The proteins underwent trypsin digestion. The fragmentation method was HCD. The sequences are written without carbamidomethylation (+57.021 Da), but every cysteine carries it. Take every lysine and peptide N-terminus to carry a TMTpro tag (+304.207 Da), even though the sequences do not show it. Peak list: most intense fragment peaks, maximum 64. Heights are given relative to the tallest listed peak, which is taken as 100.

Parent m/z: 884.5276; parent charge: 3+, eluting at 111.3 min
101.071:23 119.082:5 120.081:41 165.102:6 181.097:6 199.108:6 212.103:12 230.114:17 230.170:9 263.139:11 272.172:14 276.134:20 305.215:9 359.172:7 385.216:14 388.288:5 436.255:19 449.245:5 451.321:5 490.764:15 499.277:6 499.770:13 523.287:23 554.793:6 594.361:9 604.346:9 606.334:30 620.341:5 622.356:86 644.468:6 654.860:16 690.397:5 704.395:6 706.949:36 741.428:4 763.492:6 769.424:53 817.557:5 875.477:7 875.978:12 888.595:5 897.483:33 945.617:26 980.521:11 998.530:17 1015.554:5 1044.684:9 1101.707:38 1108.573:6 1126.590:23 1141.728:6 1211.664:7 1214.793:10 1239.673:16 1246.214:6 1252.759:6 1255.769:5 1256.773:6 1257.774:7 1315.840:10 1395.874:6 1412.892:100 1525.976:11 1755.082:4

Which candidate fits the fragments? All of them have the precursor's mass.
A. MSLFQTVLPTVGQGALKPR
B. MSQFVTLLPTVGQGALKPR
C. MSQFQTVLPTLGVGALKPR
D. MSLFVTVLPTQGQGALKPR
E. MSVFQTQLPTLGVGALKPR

Best fit: E
Matching b and y ions: 6 for A, 9 for B, 16 for C, 6 for D and 21 for E.

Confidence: 99%
Assigned peaks: 101.071 = immonium Q, 120.081 = immonium F, 181.097 = int(PT-H2O), 199.108 = int(PT), 212.103 = int(QT-H2O), 230.114 = int(QT), 272.172 = y(2), 276.134 = int(FQ), 305.215 = tag ion, 436.255 = b(1), 523.287 = b(2), 594.361 = a(3), 604.346 = b(3)-H2O, 622.356 = b(3), 706.949 = y(11) 2+, 741.428 = a(4), 763.492 = y(12) 2+, 769.424 = b(4), 817.557 = y(4), 888.595 = y(5), 897.483 = b(5), 945.617 = y(6), 980.521 = b(6)-H2O, 998.530 = b(6), 1044.684 = y(7), 1101.707 = y(8), 1108.573 = b(7)-H2O, 1126.590 = b(7), 1214.793 = y(9), 1239.673 = b(8), 1315.840 = y(10), 1395.874 = y(11)-NH3, 1412.892 = y(11), 1525.976 = y(12), 1755.082 = y(14)